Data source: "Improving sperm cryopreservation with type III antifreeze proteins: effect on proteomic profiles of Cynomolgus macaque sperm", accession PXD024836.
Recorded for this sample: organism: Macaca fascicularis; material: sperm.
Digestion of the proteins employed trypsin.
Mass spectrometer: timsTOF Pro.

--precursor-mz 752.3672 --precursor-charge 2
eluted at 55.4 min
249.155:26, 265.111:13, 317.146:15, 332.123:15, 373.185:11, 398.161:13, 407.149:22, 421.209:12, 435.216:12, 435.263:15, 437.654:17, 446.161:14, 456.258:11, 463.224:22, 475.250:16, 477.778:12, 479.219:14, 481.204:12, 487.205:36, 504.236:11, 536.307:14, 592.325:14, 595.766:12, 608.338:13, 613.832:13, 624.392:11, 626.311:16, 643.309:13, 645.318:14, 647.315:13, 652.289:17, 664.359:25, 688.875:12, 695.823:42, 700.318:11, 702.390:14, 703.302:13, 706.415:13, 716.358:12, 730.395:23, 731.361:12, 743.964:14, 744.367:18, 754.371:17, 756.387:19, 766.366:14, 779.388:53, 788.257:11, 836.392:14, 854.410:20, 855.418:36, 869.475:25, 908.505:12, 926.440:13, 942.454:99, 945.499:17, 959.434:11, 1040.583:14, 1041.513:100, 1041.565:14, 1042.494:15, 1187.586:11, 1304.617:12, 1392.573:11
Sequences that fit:
  ISN(+0.98)FVYDQFIEK, 0.95
Calculated monoisotopic mass: 1502.7293 Da; Mass error: -6.3 ppm; Backbone bonds with an ion: 6 of 11; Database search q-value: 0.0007; Neutral mass: 1502.720 Da; Residues the ladder does not order: S2-F4, F9-K12
Peak identities:
249.155:26 (n/a), 265.111:13 (n/a), 317.146:15 (n/a), 332.123:15 (n/a), 373.185:11 (n/a), 398.161:13 (n/a), 407.149:22 (n/a), 421.209:12 (n/a), 435.216:12 (n/a), 435.263:15 (n/a), 437.654:17 (n/a), 446.161:14 (n/a), 456.258:11 (n/a), 463.224:22 (b4), 475.250:16 (n/a), 477.778:12 (n/a), 479.219:14 (n/a), 481.204:12 (n/a), 487.205:36 (n/a), 504.236:11 (n/a), 536.307:14 (y4), 592.325:14 (n/a), 595.766:12 (n/a), 608.338:13 (n/a), 613.832:13 (n/a), 624.392:11 (n/a), 626.311:16 (n/a), 643.309:13 (y10-H2O²⁺), 645.318:14 (n/a), 647.315:13 (n/a), 652.289:17 (n/a), 664.359:25 (y5), 688.875:12 (n/a), 695.823:42 (y11²⁺), 700.318:11 (n/a), 702.390:14 (n/a), 703.302:13 (n/a), 706.415:13 (n/a), 716.358:12 (n/a), 730.395:23 (n/a), 731.361:12 (n/a), 743.964:14 (n/a), 744.367:18 (n/a), 754.371:17 (n/a), 756.387:19 (n/a), 766.366:14 (n/a), 779.388:53 (y6), 788.257:11 (n/a), 836.392:14 (n/a), 854.410:20 (n/a), 855.418:36 (n/a), 869.475:25 (n/a), 908.505:12 (n/a), 926.440:13 (n/a), 942.454:99 (y7), 945.499:17 (n/a), 959.434:11 (n/a), 1040.583:14 (n/a), 1041.513:100 (y8), 1041.565:14 (n/a), 1042.494:15 (n/a), 1187.586:11 (n/a), 1304.617:12 (n/a), 1392.573:11 (n/a)